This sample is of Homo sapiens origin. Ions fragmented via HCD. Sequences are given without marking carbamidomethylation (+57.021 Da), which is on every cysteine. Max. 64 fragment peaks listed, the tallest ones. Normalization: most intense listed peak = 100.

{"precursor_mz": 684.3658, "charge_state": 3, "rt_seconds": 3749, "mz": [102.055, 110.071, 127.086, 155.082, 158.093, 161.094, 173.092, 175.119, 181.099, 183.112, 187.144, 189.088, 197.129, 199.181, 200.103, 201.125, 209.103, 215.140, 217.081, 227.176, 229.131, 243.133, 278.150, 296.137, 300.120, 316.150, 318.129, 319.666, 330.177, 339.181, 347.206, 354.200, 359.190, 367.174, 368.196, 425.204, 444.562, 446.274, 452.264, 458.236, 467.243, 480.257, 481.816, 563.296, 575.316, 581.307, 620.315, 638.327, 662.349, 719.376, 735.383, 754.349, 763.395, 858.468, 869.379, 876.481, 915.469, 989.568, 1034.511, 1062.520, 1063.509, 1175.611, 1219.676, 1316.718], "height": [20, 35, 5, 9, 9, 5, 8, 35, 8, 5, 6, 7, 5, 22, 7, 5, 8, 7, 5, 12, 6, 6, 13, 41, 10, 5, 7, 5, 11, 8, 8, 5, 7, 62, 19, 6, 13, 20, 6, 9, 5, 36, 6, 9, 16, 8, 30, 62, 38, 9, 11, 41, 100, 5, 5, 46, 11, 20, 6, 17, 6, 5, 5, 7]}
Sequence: SAHAITGPPTELITSEVTAR
Estimated confidence: 99%
Could also be: nothing close
Mods: none; Monoisotopic mass: 2050.0695 Da; Share of listed intensity explained: 88%; Cleavages seen: 15 of 19; Source protein: Collagen alpha-1(XIV) chain (COL14A1, Q05707); Position in protein: 348-367; Precursor neutral mass: 2050.076 Da; Residues whose order the peaks leave open: S1-H3, P9-T10, T18-A19
Interpreted peaks: 102.055 -> imm. E, 110.071 -> imm. H, 127.086 -> internal GP-CO, 155.082 -> internal GP, 158.093 -> y1-NH3, 161.094 -> internal TS-CO, 173.092 -> internal TA, 175.119 -> y1, 183.112 -> internal VT-H2O, 187.144 -> internal IT-CO, 189.088 -> internal TS, 197.129 -> internal IT-H2O, 199.181 -> internal LI-CO, 201.125 -> internal VT, 209.103 -> internal AH, 215.140 -> internal IT, 217.081 -> internal SE, 227.176 -> internal LI, 229.131 -> y2-NH3, 243.133 -> internal EL, 296.137 -> b3, 300.120 -> internal TSE-H2O, 316.150 -> internal SEV, 318.129 -> internal TSE, 319.666 -> b7++, 330.177 -> y3-NH3, 339.181 -> a4, 347.206 -> y3, 359.190 -> b8-H2O++, 367.174 -> b4, 368.196 -> b8++, 425.204 -> internal PPTE, 446.274 -> y4, 452.264 -> a5, 458.236 -> b10-H2O++, 467.243 -> b10++, 480.257 -> b5, 563.296 -> b6-H2O, 575.316 -> y5, 581.307 -> b6, 620.315 -> b7-H2O, 638.327 -> b7, 662.349 -> y6, 735.383 -> b8, 763.395 -> y7, 858.468 -> y8-H2O, 876.481 -> y8, 915.469 -> b10-H2O, 989.568 -> y9, 1062.520 -> b11, 1175.611 -> b12, 1316.718 -> y12